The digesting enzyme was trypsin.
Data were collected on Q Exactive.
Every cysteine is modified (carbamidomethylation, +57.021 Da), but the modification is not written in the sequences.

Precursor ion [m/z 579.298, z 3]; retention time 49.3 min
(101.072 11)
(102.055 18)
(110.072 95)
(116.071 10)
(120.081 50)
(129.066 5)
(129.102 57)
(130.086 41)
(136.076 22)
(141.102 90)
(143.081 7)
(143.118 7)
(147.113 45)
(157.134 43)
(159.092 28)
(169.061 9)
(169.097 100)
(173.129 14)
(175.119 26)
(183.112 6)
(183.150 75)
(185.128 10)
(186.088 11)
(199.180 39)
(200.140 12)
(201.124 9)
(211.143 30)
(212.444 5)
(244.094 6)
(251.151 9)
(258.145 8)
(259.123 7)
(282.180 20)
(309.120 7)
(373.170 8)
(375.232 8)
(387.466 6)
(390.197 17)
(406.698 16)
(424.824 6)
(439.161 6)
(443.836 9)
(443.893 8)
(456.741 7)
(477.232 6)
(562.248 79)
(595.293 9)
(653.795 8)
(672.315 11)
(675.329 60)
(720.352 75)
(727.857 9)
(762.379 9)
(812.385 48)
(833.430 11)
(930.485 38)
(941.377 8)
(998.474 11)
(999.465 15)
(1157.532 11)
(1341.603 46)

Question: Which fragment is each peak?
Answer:
ion	m/z
imm(Q)	101.07
imm(E)	102.06
imm(H)	110.07
y1-H2O	129.10
y1-NH3	130.09
int PA-CO	141.10
y1	147.11
int AL-CO	157.13
imm(W)	159.09
int PA	169.10
a2	183.15
int AL	185.13
int GQ	186.09
b2	211.14
int NE	244.09
int HI	251.15
y2-H2O	258.15
b3	282.18
y3-NH3	373.17
y3	390.20
y7++	406.70
y5	562.25
y6	675.33
y13++	727.86
y7	812.39
y8	998.47
y12	1341.60

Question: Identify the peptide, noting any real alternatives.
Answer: IPALGQGTWHIGDNEK - 0.99
Likely interfering peptide: LIPITEDSLR/2 at m/z 578.83, with y1 175.12, y3 375.23, y6 720.35, y7 833.43, y8 930.49